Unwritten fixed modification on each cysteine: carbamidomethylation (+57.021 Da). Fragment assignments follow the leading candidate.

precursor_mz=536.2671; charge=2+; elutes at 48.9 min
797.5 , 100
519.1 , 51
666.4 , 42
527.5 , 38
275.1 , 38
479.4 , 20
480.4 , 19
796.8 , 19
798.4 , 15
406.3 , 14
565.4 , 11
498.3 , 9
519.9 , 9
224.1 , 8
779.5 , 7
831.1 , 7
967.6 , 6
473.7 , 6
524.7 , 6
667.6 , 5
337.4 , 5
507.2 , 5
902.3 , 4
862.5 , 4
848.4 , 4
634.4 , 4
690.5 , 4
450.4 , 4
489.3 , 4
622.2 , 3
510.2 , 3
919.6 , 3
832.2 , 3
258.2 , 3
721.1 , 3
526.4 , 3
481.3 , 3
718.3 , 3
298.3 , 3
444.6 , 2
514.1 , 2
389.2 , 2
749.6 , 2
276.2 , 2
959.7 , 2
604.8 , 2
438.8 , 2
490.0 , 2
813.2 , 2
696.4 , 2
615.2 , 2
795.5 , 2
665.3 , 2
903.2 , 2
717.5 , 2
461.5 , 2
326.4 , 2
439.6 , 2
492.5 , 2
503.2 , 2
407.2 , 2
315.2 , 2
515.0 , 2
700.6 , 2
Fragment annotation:
224.1,y2
337.4,y3
450.4,y4
565.4,y5
666.4,y6
797.5,y7
479.4,y8(2+)
275.1,b2
406.3,b3
507.2,b4
622.2,b5
848.4,b7
919.6,b8
779.5,y7-H2O
258.2,b2-NH3
389.2,b3-NH3
489.3,b4-H2O
718.3,b6-NH3
902.3,b8-NH3
527.5,precursor-H2O(2+)
407.2,b3 M+1
667.6,y6 M+1
798.4,y7 M+1
903.2,b8-NH3 M+1
Peptide matches: {"NCMTDLLAK[Label:13C(6)]": 0.99}
Modified residues: a heavy SILAC label on K9; Formula: C37[13C]6H76N12O15S2; Error: +0.1 ppm; Share of listed intensity explained: 63%; Protein's organism: Mus musculus; Residues the ladder does not order: none

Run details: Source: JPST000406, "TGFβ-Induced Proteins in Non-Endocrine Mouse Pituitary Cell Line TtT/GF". This sample is of Mus musculus origin. The sample: strain: TtT/GF; material: cultured cells; silac mix: vehicle (light) and TGFβ (heavy); fraction: fraction 8. For digestion, trypsin was used. These spectra were measured on LTQ Orbitrap. MS2 resolution: low (0.5 m/z tolerance).